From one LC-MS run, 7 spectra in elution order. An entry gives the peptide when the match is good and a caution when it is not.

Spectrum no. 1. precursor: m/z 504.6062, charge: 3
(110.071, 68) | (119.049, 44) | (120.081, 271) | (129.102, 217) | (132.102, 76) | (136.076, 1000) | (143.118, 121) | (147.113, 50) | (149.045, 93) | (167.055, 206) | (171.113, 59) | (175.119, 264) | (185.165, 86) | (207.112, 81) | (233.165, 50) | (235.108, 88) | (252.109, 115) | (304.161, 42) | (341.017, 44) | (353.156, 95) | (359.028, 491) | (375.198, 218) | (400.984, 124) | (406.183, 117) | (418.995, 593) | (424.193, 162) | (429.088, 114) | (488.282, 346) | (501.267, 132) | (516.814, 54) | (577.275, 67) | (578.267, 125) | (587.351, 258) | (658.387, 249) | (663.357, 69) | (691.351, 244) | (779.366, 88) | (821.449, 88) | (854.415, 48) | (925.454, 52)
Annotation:
  110.07 imm H
  136.08 imm Y
  143.12 int GL-CO
  171.11 int GL
  175.12 y1
  207.11 int YA-CO
  235.11 int YA
  252.11 b2
  304.16 y2
  353.16 b3
  375.20 y3
  406.18 b4-H2O
  424.19 b4
  488.28 y4
  578.27 b6
  587.35 y5
  658.39 y6
  663.36 a7
  691.35 b7
  821.45 y7
  854.42 b8
  925.45 b9
Proposed sequence: [+57.0215]-GHTAPGLYAVLAER
ID confidence: tentative
Alternative assignments: GH[+57.0215]TAPGLYAVLAER - doubtful

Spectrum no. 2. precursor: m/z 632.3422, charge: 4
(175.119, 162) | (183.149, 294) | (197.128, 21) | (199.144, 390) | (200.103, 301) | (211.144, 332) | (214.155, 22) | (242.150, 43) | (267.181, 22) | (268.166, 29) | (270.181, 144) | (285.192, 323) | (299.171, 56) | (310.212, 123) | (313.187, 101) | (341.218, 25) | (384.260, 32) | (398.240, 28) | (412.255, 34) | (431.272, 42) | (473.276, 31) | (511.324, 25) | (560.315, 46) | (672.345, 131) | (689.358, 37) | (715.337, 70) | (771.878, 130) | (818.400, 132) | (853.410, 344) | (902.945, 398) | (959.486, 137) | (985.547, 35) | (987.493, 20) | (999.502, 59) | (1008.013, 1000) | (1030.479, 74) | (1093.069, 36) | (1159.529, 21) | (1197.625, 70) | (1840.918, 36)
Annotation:
  175.12 y1
  183.15 int IP-CO
  199.14 b2
  200.10 int AAG
  211.14 int IP
  242.15 int VAA
  268.17 int GIP
  270.18 b3
  299.17 int VAAG
  310.21 int PLV
  313.19 int AAGI
  341.22 b4
  398.24 b5
  431.27 y3
  473.28 int PLVY
  511.32 b6
  560.32 y4
  672.35 y16+++
  689.36 y5
  715.34 y11++
  771.88 y12++
  818.40 y6
  853.41 y13++
  902.95 y14++
  959.49 y15++
  999.50 y16-NH3++
  1008.01 y16++
  1030.48 y8
  1093.07 y18++
  1159.53 y9
Proposed sequence: VVAAGIPLVYINREPDEEEQKR picked at isotope +1
ID confidence: confident

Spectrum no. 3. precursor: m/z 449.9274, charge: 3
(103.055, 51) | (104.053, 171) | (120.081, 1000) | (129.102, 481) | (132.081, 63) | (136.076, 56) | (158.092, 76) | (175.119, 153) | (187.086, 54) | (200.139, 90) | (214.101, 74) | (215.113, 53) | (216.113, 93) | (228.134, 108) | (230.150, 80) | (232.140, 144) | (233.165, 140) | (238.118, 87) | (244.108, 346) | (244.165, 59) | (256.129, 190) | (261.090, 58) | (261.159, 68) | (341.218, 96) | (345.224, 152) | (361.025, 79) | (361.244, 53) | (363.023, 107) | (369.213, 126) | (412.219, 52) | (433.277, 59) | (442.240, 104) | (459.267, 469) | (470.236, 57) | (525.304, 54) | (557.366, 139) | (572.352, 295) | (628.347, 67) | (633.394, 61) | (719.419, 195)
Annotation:
  104.05 imm M
  120.08 imm F
  158.09 y1-NH3
  175.12 y1
  200.14 int LN-CO
  215.11 y2-NH3
  228.13 int LN
  232.14 y2
  233.17 int IF-CO
  238.12 int PSA-H2O
  256.13 int PSA
  261.16 int IF
  341.22 int LNL
  345.22 y3
  369.21 int PSAI
  442.24 y4-NH3
  459.27 y4
  572.35 y5
  628.35 b6
  719.42 y6
Proposed sequence: MKPSAIFLNLGR picked at isotope +1
ID confidence: confident

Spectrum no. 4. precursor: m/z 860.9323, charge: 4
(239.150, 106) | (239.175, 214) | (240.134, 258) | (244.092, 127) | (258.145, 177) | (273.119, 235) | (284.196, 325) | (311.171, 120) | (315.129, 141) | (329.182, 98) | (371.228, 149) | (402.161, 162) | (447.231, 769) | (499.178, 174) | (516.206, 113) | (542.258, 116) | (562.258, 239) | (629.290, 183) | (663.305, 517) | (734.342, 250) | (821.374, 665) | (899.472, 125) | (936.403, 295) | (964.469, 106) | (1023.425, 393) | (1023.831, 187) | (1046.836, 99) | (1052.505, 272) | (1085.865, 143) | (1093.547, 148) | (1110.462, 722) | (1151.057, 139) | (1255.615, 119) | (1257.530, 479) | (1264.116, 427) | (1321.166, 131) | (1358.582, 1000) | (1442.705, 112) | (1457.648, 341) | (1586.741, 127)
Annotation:
  240.13 int EK-H2O
  244.09 int EN
  258.15 int EK
  273.12 y5-NH3++
  284.20 b3
  315.13 int AEN
  371.23 b4
  447.23 y4
  562.26 y5
  663.31 y6
  734.34 y7
  821.37 y8
  936.40 y9
  964.47 y18++
  1023.43 y10
  1052.51 y30+++
  1110.46 y11
  1257.53 y12
  1264.12 y23++
  1358.58 y13
  1457.65 y14
Proposed sequence: LAVSGGAENINLDEKTIQKVTFSSDSATDSNAR picked at isotope +2
ID confidence: tentative
Alternative assignments: LAVSGGAEN[+0.9840]INLDEKTIQKVTFSSDSATDSNAR picked at isotope +1 - doubtful; LAVSGGAENIN[+0.9840]LDEKTIQKVTFSSDSATDSNAR picked at isotope +1 - doubtful

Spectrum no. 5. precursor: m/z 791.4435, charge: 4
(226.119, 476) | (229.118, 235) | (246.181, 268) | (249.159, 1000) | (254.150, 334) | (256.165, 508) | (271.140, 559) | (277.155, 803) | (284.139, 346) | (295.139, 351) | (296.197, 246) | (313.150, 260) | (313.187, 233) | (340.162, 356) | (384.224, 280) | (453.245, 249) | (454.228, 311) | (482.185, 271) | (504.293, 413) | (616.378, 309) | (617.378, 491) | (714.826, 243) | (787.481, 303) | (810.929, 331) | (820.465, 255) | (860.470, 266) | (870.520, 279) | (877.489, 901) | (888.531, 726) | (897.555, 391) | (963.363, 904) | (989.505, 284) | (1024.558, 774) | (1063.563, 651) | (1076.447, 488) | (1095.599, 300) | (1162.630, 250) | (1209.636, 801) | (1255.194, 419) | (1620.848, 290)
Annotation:
  256.17 b3
  271.14 int AQA
  295.14 int PQS-H2O
  296.20 int PVV
  313.15 int PQS
  313.19 int IAQ
  384.22 b4
  504.29 int PVVAH
  616.38 y5
  617.38 int PVVAHL
  810.93 y15++
  820.47 y7
  860.47 y8-NH3
  877.49 y8
  1024.56 y9
  1095.60 y10
  1209.64 y11
  1620.85 y15
Proposed sequence: AIAQASIPVVAHLGLTPQSVNAFGGFK[+57.0215]VQGK
ID confidence: doubtful

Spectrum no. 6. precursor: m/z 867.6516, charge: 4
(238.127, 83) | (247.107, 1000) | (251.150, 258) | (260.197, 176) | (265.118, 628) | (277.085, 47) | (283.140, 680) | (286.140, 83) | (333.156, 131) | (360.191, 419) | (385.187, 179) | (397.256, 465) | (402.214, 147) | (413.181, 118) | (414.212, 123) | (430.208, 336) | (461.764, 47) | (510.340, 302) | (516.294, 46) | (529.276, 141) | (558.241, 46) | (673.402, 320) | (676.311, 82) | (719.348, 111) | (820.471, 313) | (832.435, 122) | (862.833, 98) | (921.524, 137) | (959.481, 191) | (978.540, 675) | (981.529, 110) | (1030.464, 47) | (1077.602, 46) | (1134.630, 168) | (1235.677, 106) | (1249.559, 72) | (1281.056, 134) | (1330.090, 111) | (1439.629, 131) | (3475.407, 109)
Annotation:
  247.11 b2-H2O
  251.15 int LH
  260.20 y2
  265.12 b2
  277.09 int M[+15.9949]E
  283.14 int PNA
  333.16 int NAF
  360.19 b3-H2O
  397.26 y3
  414.21 int YLH
  430.21 int PNAF
  510.34 y4
  529.28 int PNAFV
  673.40 y5
  676.31 int PNAFVM[+15.9949]
  820.47 y6
  921.52 y7
  978.54 y8
  1077.60 y9
  1134.63 y10
  1235.68 y11
  1330.09 y22++
Proposed sequence: YTIPNAFVM[+15.9949]EYEEHMDDETGVGTFYLHIK picked at isotope +2
ID confidence: tentative
Alternative assignments: YTIPNAFVMEYEEHM[+15.9949]DDETGVGTFYLHIK picked at isotope +2 - tentative

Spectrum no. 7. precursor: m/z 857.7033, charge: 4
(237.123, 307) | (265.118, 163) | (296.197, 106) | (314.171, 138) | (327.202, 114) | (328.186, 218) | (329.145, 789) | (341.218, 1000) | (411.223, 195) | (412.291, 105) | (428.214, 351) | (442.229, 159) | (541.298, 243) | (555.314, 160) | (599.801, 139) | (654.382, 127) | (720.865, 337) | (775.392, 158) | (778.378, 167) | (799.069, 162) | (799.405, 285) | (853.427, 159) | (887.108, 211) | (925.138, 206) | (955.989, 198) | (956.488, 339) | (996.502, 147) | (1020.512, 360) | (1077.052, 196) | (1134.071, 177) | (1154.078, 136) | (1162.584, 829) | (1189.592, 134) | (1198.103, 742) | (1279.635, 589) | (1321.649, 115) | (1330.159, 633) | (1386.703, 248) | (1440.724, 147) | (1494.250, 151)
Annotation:
  237.12 int TY-CO
  265.12 int TY
  314.17 int VDV
  327.20 int INV
  328.19 int DVL
  329.15 int NVD
  341.22 b3
  428.21 int NVDV
  442.23 int INVD
  555.31 b5
  599.80 y9++
  654.38 b6
  720.87 y11++
  775.39 y19+++
  778.38 y12++
  799.07 y20+++
  799.41 y6
  853.43 y21+++
  887.11 y22+++
  955.99 y15++
  956.49 y15++ isotope
  1020.51 y16++
  1077.05 y17++
  1134.07 y18++
  1154.08 y19-NH3++
  1162.58 y19++
  1189.59 y20-NH3++
  1198.10 y20++
  1279.64 y21++
  1321.65 y22-NH3++
  1330.16 y22++
  1386.70 y23++
  1440.72 y11
  1494.25 b26-H2O++
Proposed sequence: IINVDVLTYAGNLENLKDIENRENYTFVR picked at isotope +2
ID confidence: confident

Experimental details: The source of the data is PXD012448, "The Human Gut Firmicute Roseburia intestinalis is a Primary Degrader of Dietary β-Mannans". The sample was obtained from Roseburia intestinalis L1-82. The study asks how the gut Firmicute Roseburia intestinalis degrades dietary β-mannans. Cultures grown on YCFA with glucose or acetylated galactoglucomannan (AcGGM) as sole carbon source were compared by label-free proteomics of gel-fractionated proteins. Experimental condition: strain: L1-82; genome: PRJNA30005; medium: YCFA with 0.5% acetylated galactoglucomannan; time: mid-exponential phase. The proteins were cleaved with trypsin. Acquisition: HCD on Q Exactive.